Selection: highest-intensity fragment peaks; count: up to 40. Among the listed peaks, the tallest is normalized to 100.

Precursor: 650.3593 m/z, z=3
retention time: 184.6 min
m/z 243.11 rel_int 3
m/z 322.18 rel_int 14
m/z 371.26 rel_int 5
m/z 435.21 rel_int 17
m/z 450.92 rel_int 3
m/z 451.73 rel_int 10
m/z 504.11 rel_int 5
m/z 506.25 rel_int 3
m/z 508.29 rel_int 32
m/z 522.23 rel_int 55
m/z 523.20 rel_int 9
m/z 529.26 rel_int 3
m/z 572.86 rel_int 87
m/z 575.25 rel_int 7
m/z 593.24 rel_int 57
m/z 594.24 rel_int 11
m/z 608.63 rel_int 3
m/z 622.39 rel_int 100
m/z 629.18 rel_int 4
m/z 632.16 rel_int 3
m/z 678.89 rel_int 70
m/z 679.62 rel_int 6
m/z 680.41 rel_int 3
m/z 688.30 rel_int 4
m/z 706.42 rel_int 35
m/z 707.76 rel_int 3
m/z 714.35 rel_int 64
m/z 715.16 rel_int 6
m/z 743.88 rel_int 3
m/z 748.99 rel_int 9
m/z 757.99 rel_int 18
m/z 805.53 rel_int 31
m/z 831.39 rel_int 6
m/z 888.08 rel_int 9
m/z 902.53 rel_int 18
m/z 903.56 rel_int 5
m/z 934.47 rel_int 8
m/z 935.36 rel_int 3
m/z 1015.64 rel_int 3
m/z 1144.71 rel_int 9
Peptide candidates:
#1 [TMT6plex]-FEPLDALEVLASLM[Oxidation]R (near certain, 99%)
PTMs: a TMT 6/10/11-plex tag on the N-terminus and oxidation on M14 | Molecular formula: C85[13C]4H146N19[15N]O26S | Calculated monoisotopic mass: 1948.0542 Da | Intensity explained: 92% | Cleavages seen: 11 of 14 | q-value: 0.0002 | From protein: Ubiquitinconjugating enzyme subfamily protein (PAPYR_6789, A0ABQ8UK41) | Protein positions: 298-312 | Protein's organism: Paratrimastix pyriformis | Precursor neutral mass: 1948.056 Da | Order not shown by the fragments: F1-E2, P3-D5
Explained peaks:
  622.39 b9^2
  572.86 b8^2
  678.89 b10^2
  714.35 b11^2
  593.24 y5
  522.23 y4
  706.42 y6
  508.29 b7^2
  805.53 y7
  757.99 b12^2
  902.53 b6
  435.21 y3
  322.18 y2
  594.24 y5 iso1
  451.73 b6^2
  523.20 y4 iso1
  888.08 b14^2
  748.99 b12-18^2
  1144.71 b8
  934.47 y8
  831.39 b5
  903.56 b6 iso1
  506.25 b2
  1015.64 b7
  935.36 y8 iso1

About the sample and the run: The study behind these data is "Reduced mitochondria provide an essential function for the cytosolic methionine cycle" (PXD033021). Taxonomy: Paratrimastix pyriformis. Sample details: material: cells; tmt channels: differential centrifugation subcellular fractions (LOPIT). For digestion, trypsin was used. Instrument and fragmentation method: Orbitrap Fusion, CID. Fragments were measured at unit resolution, so match them within 0.5 m/z.